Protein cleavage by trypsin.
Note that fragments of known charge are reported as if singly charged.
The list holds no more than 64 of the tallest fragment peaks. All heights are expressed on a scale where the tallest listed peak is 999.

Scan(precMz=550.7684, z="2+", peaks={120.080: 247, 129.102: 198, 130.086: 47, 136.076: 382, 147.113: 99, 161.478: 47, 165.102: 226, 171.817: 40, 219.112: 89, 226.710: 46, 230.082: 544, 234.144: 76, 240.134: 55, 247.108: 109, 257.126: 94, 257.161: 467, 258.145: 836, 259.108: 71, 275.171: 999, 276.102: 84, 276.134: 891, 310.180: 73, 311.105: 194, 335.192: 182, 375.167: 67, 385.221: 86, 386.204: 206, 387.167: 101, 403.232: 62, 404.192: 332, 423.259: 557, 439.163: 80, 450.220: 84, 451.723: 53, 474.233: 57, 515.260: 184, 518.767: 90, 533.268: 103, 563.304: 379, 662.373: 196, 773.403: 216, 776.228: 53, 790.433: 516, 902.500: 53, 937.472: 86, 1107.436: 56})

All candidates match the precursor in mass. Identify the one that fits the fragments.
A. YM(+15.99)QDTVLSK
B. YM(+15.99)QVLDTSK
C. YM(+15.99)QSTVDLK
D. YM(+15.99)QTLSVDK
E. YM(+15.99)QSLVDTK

Answer: B (YM(+15.99)QVLDTSK).

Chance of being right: 99%
Interpreted peaks: 129.102 = y1-H2O, 130.086 = y1-NH3, 136.076 = imm. Y, 147.113 = y1, 234.144 = y2, 247.108 = b2-CH4SO, 311.105 = b2, 335.192 = y3, 375.167 = b3-CH4SO, 439.163 = b3, 450.220 = y4, 474.233 = b4-CH4SO, 518.767 = p-CH4SO++, 563.304 = y5, 662.373 = y6, 773.403 = y7-NH3, 790.433 = y7, 937.472 = y8